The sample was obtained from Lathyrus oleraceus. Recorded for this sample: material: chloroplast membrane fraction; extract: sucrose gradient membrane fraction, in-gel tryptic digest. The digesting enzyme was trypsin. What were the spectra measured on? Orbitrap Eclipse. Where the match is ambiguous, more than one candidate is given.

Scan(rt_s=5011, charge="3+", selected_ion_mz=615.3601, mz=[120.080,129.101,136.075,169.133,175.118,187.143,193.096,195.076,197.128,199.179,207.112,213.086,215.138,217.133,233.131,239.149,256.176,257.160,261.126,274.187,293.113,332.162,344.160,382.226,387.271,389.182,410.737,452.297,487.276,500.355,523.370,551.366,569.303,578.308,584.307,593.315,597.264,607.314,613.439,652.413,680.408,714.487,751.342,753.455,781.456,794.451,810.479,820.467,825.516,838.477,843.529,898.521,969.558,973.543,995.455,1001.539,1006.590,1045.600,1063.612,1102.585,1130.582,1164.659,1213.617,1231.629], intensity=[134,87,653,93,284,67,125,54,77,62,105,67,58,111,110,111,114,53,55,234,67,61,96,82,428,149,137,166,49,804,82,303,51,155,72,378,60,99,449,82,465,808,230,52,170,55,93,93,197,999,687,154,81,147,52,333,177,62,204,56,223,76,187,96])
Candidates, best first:
- VRPVVETGYETLLLVR, confident, 99%
Elemental formula: C84H142N22O24
Monoisotopic mass: 1843.0567 Da
Error: +0.9 ppm
Backbone bonds with an ion: 13 of 15
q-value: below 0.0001
Precursor neutral mass: 1843.058 Da
Assigned peaks: 175.12 -> y1 | 274.19 -> y2 | 387.27 -> y3 | 500.36 -> y4 | 613.44 -> y5 | 714.49 -> y6 | 843.53 -> y7 | 1006.59 -> y8 | 1063.61 -> y9 | 1164.66 -> y10 | 256.18 -> b2 | 452.30 -> b4 | 551.37 -> b5 | 680.41 -> b6 | 781.46 -> b7 | 838.48 -> b8 | 1001.54 -> b9 | 1130.58 -> b10 | 1231.63 -> b11 | 257.16 -> y2-NH3 | 825.52 -> y7-H2O | 1045.60 -> y9-H2O | 239.15 -> b2-NH3 | 120.08 -> b2-NH3++ | 382.23 -> b7-H2O++ | 820.47 -> b8-H2O | 410.74 -> b8-H2O++ | 1213.62 -> b11-H2O | 607.31 -> b11-H2O++ | 523.37 -> a5 | 652.41 -> a6 | 810.48 -> a8 | 973.54 -> a9 | 1102.59 -> a10 | 169.13 -> PV-CO internal | 187.14 -> TL-CO internal | 197.13 -> PV internal | 215.14 -> TL internal | 293.11 -> YE internal | 136.08 -> immonium Y